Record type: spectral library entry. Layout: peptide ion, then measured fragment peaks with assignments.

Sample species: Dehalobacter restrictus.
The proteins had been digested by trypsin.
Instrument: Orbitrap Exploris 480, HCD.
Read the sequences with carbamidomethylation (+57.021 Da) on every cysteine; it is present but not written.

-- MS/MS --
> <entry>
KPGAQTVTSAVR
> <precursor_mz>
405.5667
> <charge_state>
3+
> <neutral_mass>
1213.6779
|M/Z|Int.|Ion|
|:-:|:-:|:-:|
|129.10|25||
|130.09|3||
|136.08|4||
|147.11|6||
|155.08|4|internal PG|
|157.13|77||
|158.09|3|y1-NH3|
|173.09|7||
|173.13|5||
|175.12|14|y1|
|185.13|26||
|186.12|3||
|199.18|3||
|201.09|8||
|207.11|3||
|226.12|3|internal PGA|
|226.16|4|b2|
|227.64|4||
|240.10|3||
|241.64|4|b5^2|
|242.11|4|internal TSA-H2O|
|257.16|6|y2-NH3|
|258.11|3||
|260.12|3|internal TSA|
|267.16|2|y5^2|
|269.16|3||
|269.65|5||
|274.19|6|y2|
|283.16|7|b6-H2O^2|
|292.16|3|b6^2|
|310.18|3||
|318.70|7||
|328.20|3|y3-NH3|
|332.23|7||
|345.22|13|y3|
|354.18|7|internal PGAQ|
|354.21|5|b4|
|371.24|5||
|415.20|9||
|424.21|5||
|432.26|33|y4|
|437.21|7||
|459.73|9||
|461.27|5||
|482.27|14|b5|
|489.28|4||
|497.28|3||
|515.29|2|y5-H2O|
|516.27|8||
|533.30|100|y5|
|539.29|3||
|555.32|3|a6|
|565.31|21|b6-H2O|
|571.32|5||
|572.30|5||
|583.32|35|b6|
|589.33|7||
|632.37|7|y6|
|682.39|6|b7|
|700.36|3||
|718.37|15||
|829.40|6||
|847.42|21||
|918.45|19||
Probability: 99%

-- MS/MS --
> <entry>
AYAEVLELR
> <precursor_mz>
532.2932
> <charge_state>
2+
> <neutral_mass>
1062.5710
|M/Z|Int.|Ion|
|:-:|:-:|:-:|
|120.08|2||
|136.08|71|Imm-Y|
|158.09|2|y1-NH3|
|173.09|5|internal AE-CO|
|175.12|11|y1|
|183.11|1||
|201.09|12|internal AE|
|201.12|2|internal EV-CO|
|207.11|92|a2|
|213.16|1|internal VL|
|215.14|1|internal LE-CO|
|229.12|1|internal EV|
|235.11|44|b2|
|243.13|2|internal LE|
|271.18|4|y2-NH3|
|288.20|21|y2|
|300.16|6|internal AEV|
|306.15|11|b3|
|324.19|1|internal EVL-H2O|
|342.20|2|internal EVL|
|364.15|5|internal YAE|
|371.19|1||
|382.21|2||
|400.22|2|y3-NH3|
|407.19|2|a4|
|413.24|2|internal AEVL|
|417.25|9|y3|
|435.19|3|b4|
|471.25|1|internal EVLE|
|513.30|2|y4-NH3|
|530.33|29|y4|
|542.28|2||
|629.40|40|y5|
|740.43|5|y6-H2O|
|758.44|42|y6|
|793.45|1||
|811.47|2|y7-H2O|
|829.48|100|y7|
|992.54|3|y8|
Probability: 99%

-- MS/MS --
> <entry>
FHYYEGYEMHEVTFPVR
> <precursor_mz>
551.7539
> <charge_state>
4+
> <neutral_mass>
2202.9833
|M/Z|Int.|Ion|
|:-:|:-:|:-:|
|110.07|23|Imm-H|
|120.08|100|Imm-F|
|129.10|7||
|130.09|4||
|136.08|39|Imm-Y|
|147.11|8||
|166.06|6||
|169.10|8||
|169.13|5|internal PV-CO|
|175.12|17|y1|
|177.10|4||
|183.19|4||
|186.12|15|y3^2|
|187.11|11||
|187.14|6||
|193.10|6||
|197.13|3|internal PV|
|201.12|4|internal VT|
|211.18|7||
|215.10|15||
|239.18|4||
|257.14|7|a2|
|262.14|5||
|267.11|4|internal HE|
|267.15|5||
|268.11|8||
|269.11|4|internal MH|
|274.19|8|y2|
|285.13|37|b2|
|292.14|6||
|354.21|6|y3-NH3|
|362.17|3||
|371.24|56|y3|
|398.15|6|internal EMH|
|448.20|23|b3|
|492.23|10||
|492.77|7|y8^2|
|518.31|11|y4|
|591.30|9||
|592.30|13||
|611.26|6|b4|
|613.80|3|y10-H2O^2|
|619.36|10|y5|
|718.43|10|y6|
|732.85|4|y12^2|
|733.36|7|y12^2 13C|
|738.37|4||
|739.37|12||
|740.37|16||
|743.79|6|b11^2|
|744.29|6|b11^2 13C|
|797.32|5|b6|
|834.84|4|b13-H2O^2|
|847.47|15|y7|
|862.40|3||
|863.41|7||
|886.44|10||
|887.44|21||
|984.54|5||
|1001.46|5||
|1002.47|23||
|1202.45|3||
|1221.48|5||
|1384.55|3||
Probability: 99%

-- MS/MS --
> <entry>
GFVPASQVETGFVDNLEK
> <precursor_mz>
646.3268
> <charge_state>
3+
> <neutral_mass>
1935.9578
|M/Z|Int.|Ion|
|:-:|:-:|:-:|
|120.08|66|Imm-F|
|129.10|7|y1-H2O|
|130.09|7|y1-NH3|
|141.10|20|internal PA-CO|
|147.11|12|y1|
|159.08|5|internal AS|
|169.10|24|internal PA|
|175.09|4||
|177.10|100|a2|
|200.14|12|internal QV-CO|
|205.10|98|b2|
|216.10|15|internal SQ|
|219.15|5||
|228.13|12|internal QV|
|230.08|4|internal DN|
|238.12|5|internal PAS-H2O|
|256.13|16|internal PAS|
|258.15|9|y2-H2O|
|259.14|12||
|273.16|7||
|276.16|12|y2|
|287.14|4|internal ASQ|
|304.17|19|b3|
|306.15|4|internal TGF|
|315.17|7|internal SQV|
|329.15|6|internal VDN|
|343.16|4|internal DNL|
|356.19|5||
|357.18|5|internal QVE|
|366.18|13||
|367.16|4||
|384.19|37|internal PASQ|
|389.24|7|y3|
|401.22|11|b4|
|430.21|4||
|455.26|9||
|465.25|6||
|483.26|30|internal PASQV|
|503.28|23|y4|
|582.32|4||
|594.29|4||
|601.29|4|y5-NH3|
|612.30|17|internal PASQVE|
|618.31|41|y5|
|636.84|4||
|637.33|4||
|687.35|7|b7|
|695.34|4||
|713.35|5||
|717.38|44|y6|
|752.36|6||
|770.37|5||
|808.40|6|y15-H2O^2|
|808.90|7|y15-H2O^2 13C|
|817.41|9|y15^2|
|832.47|4||
|864.45|19|y7|
|921.47|36|y8|
|1022.51|40|y9|
|1034.55|4||
|1133.55|12|y10-H2O|
|1151.56|28|y10|
|1250.63|14|y11|
|1465.72|6|y13|
Probability: 99%

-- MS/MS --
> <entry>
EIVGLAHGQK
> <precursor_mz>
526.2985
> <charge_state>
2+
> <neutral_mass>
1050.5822
|M/Z|Int.|Ion|
|:-:|:-:|:-:|
|110.07|13|Imm-H|
|129.07|6||
|129.10|9|y1-H2O|
|130.09|6|y1-NH3|
|143.12|3|internal GL-CO|
|147.11|10|y1|
|157.10|3|internal VG|
|170.12|4||
|171.11|2|internal GL|
|175.12|2||
|185.16|3||
|195.09|3|internal HG|
|197.13|20||
|209.10|3|internal AH|
|215.13|2||
|215.14|100|a2|
|225.12|8|b2-H2O|
|243.13|33|b2|
|257.16|2|y2-H2O|
|258.14|2|y2-NH3|
|270.18|2|internal IVG|
|275.17|3|y2|
|296.20|3||
|305.14|2||
|323.15|5|internal HGQ|
|324.19|9|b3-H2O|
|327.19|2|y6^2|
|332.19|17|y3|
|341.16|2||
|351.21|4||
|355.70|12|y7^2|
|379.21|7|internal GLAH|
|381.21|9|b4-H2O|
|394.18|3|internal AHGQ|
|399.22|2|b4|
|405.23|17|y8^2|
|436.23|6||
|450.28|5||
|451.24|3|y4-H2O|
|452.22|2|y4-NH3|
|453.26|2||
|469.25|25|y4|
|478.28|7||
|494.30|2|b5-H2O|
|505.25|5||
|517.29|6|parent-H2O^2|
|521.28|3||
|535.30|5||
|540.29|28|y5|
|557.32|2||
|564.29|7||
|565.29|2||
|582.30|2||
|635.36|2||
|653.37|10|y6|
|663.36|6||
|675.36|2||
|681.37|3||
|692.38|5||
|693.37|5|y7-NH3|
|710.39|75|y7|
|791.45|4||
|792.44|4|y8-NH3|
|809.46|61|y8|
Probability: 99%

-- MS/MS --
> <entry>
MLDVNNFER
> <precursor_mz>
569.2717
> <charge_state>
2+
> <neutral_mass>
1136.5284
|M/Z|Int.|Ion|
|:-:|:-:|:-:|
|110.07|32||
|120.08|18|Imm-F|
|129.10|19||
|130.09|9||
|136.08|21||
|143.12|8||
|147.11|13||
|157.13|54||
|159.11|18||
|171.11|6||
|172.12|32||
|173.13|7||
|175.12|22|y1|
|183.15|12||
|185.13|25||
|185.16|6||
|187.11|13||
|196.14|5||
|197.13|10||
|199.18|7||
|201.12|6||
|211.14|10||
|214.15|8||
|217.14|86|a2|
|229.12|5||
|245.13|13|b2|
|246.13|5||
|252.11|6||
|254.15|20||
|258.15|12||
|272.16|10||
|319.11|9||
|319.14|23||
|325.22|4||
|338.21|5||
|353.22|5||
|360.16|20|b3|
|415.17|7||
|416.15|5||
|433.18|13||
|451.23|5|y3|
|492.26|6||
|535.25|6||
|540.41|7||
|557.28|5||
|565.27|9|y4|
|579.22|7||
|585.28|6||
|596.25|13||
|634.32|7||
|662.29|6|y5-NH3|
|679.32|35|y5|
|695.31|11||
|712.34|7||
|749.33|6||
|766.35|23||
|778.38|35|y6|
|830.45|5||
|864.45|5||
|865.42|5||
|876.39|7|y7-NH3|
|893.41|100|y7|
|952.45|10||
|1006.49|26|y8|
Probability: 99%